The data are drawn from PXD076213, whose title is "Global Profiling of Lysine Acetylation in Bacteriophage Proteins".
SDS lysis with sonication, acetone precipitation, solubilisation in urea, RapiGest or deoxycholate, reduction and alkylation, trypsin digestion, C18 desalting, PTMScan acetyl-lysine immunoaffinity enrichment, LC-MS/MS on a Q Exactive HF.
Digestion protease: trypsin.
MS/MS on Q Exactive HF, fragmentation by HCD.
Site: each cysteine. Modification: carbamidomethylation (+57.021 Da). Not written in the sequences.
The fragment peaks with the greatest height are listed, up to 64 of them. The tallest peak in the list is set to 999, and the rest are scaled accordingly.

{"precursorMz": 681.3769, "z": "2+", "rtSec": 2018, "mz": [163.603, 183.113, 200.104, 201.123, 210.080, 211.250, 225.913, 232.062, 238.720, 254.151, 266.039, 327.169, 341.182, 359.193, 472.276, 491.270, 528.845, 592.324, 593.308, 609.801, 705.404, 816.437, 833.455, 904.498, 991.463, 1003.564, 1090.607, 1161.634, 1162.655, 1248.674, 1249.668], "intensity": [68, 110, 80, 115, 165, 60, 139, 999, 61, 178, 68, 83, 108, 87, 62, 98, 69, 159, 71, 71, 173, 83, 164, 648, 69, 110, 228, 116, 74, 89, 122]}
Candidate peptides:
1) ISASVAQLTACIK, 99%
Modifications: only the fixed ones | Chemical formula: C58H104N16O19S | Theoretical neutral mass: 1360.7384 Da | Bonds covered: 9 of 12 | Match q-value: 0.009 | Measured neutral mass: 1360.739 Da | Peptide ends: one end was not made by the enzyme | Order taken from the database: A10-K13
Peak assignments:
| m/z | ion |
|---|---|
| 491.270 | y4 |
| 592.324 | y5 |
| 705.404 | y6 |
| 833.455 | y7 |
| 904.498 | y8 |
| 1003.564 | y9 |
| 1090.607 | y10 |
| 1161.634 | y11 |
| 1248.674 | y12 |
| 201.123 | b2 |
| 359.193 | b4 |
| 816.437 | y7-NH3 |
| 183.113 | b2-H2O |
| 254.151 | b3-H2O |
| 341.182 | b4-H2O |
| 200.104 | int(AQ) |
| 1249.668 | y12 13C |